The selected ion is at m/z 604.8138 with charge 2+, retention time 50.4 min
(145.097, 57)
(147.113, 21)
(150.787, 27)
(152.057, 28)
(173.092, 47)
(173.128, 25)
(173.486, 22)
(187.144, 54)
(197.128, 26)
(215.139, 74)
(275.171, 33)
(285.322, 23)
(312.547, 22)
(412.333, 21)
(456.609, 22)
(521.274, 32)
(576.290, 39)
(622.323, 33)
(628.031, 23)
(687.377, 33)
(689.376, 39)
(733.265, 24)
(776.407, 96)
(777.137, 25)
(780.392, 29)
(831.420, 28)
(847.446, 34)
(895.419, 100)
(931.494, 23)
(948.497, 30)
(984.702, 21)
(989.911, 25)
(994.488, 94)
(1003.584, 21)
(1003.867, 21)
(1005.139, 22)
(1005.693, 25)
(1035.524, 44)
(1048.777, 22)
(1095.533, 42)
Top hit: ITVDSATLM[Oxidation]NK
Probability: 0.99
Runners-up: -
Mods: oxidation on M9; Formula: C50H89N13O19S; Calculated mass: 1207.6118 Da; Cleavages seen: 7 of 10; Protein: 1-deoxy-D-xylulose-5-phosphate reductoisomerase (CHLRE_12g546050v5, A0A2K3D6J2); Residues: 262-272; Species: Chlamydomonas reinhardtii; Residues whose order the peaks leave open: S5-A6, L8-N10
What each peak is: 895.419 -> y8 | 994.488 -> y9 | 215.139 -> b2 | 187.144 -> a2 | 1095.533 -> y10 | 622.323 -> y5 | 521.274 -> y4 | 780.392 -> y7 | 831.420 -> y8-CH4SO | 197.128 -> b2-H2O | 147.113 -> y1

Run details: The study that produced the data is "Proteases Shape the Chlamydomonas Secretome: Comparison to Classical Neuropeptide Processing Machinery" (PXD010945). Species: Chlamydomonas reinhardtii. Digestion enzyme: trypsin. The peptides were measured on Orbitrap Fusion.